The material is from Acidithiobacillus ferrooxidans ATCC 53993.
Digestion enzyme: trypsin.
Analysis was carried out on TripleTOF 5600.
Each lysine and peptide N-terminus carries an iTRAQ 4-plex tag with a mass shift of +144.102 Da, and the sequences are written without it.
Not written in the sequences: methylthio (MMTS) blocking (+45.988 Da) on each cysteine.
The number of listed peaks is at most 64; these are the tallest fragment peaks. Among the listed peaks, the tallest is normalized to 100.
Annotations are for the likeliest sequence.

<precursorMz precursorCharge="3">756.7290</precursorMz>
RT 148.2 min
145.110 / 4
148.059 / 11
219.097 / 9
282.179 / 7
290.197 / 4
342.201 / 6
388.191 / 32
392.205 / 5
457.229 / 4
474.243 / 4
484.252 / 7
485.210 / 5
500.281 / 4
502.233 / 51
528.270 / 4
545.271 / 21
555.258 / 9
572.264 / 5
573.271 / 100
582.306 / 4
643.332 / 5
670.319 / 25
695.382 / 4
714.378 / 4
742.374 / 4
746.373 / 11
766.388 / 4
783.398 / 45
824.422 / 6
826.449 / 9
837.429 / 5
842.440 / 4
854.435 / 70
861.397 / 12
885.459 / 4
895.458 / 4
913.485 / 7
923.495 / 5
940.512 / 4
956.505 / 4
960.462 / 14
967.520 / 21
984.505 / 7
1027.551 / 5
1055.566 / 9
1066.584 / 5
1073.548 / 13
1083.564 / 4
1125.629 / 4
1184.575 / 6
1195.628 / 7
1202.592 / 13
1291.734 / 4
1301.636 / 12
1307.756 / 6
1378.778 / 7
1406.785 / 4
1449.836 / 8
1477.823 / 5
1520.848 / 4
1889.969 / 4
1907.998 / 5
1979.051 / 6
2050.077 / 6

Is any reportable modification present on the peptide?
None.

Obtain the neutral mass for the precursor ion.
By the relation M = (m/z − 1.00728) × 3, M is 2267.165 Da.

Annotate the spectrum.
148.059 = y1 | 219.097 = y2 | 282.179 = internal APL | 342.201 = internal IVE | 388.191 = b3 | 485.210 = b4-NH3 | 502.233 = b4 | 528.270 = y10-H2O++ | 545.271 = a5 | 555.258 = b5-H2O | 572.264 = y6-H2O | 573.271 = b5 | 670.319 = b6 | 746.373 = y7 | 766.388 = b7-NH3 | 783.398 = b7 | 826.449 = a8 | 854.435 = b8 | 861.397 = y8 | 895.458 = b16-NH3++ | 960.462 = y9 | 967.520 = b9 | 1066.584 = b10 | 1073.548 = y10 | 1184.575 = y11-H2O | 1195.628 = b11 | 1202.592 = y11 | 1301.636 = y12 | 1889.969 = b17-H2O | 1907.998 = b17 | 1979.051 = b18 | 2050.077 = b19

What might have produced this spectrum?
AGDNAPLAIVELVDRQTAAAE, probability 99%

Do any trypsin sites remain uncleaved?
1 missed: after R15.